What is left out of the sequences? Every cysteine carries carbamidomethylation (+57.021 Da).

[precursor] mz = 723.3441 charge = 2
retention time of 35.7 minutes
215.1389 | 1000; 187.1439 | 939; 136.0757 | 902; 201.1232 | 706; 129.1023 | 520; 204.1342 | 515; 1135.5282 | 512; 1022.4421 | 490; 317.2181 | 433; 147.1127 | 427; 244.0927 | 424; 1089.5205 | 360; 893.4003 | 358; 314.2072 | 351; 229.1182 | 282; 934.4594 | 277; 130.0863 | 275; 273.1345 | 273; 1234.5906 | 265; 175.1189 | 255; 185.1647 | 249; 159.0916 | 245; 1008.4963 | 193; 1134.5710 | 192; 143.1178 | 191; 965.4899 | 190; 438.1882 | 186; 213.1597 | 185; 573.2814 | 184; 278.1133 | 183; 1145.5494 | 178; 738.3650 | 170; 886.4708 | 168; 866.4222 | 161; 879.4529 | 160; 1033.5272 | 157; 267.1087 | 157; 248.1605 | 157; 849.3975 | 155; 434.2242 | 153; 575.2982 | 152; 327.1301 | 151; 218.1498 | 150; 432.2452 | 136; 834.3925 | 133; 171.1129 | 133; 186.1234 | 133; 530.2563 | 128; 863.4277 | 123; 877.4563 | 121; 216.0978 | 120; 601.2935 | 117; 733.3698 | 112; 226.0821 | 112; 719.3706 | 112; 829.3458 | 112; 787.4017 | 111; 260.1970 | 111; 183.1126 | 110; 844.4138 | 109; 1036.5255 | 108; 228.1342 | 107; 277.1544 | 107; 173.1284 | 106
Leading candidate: NWHENGYLDLGK
Match probability: 99%
Could also be: -
Modifications: none; Explained intensity: 30%; Cleavages seen: 7 of 11; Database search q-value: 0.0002; Precursor neutral mass: 1444.674 Da
Ion assignments:
y1	147.1127
y2	204.1342
y3	317.2181
y4	432.2452
y8	879.4529
y9	1008.4963
y10	1145.5494
y10(2+)	573.2814
b3	438.1882
y1-H2O	129.1023
y1-NH3	130.0863
y2-H2O	186.1234
a2	273.1345
Y immonium	136.0757
W immonium	159.0916

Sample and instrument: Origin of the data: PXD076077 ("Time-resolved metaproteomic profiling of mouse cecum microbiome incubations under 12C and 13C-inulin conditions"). The digestion used trypsin. The spectra come from Orbitrap Fusion, and fragmentation was by HCD.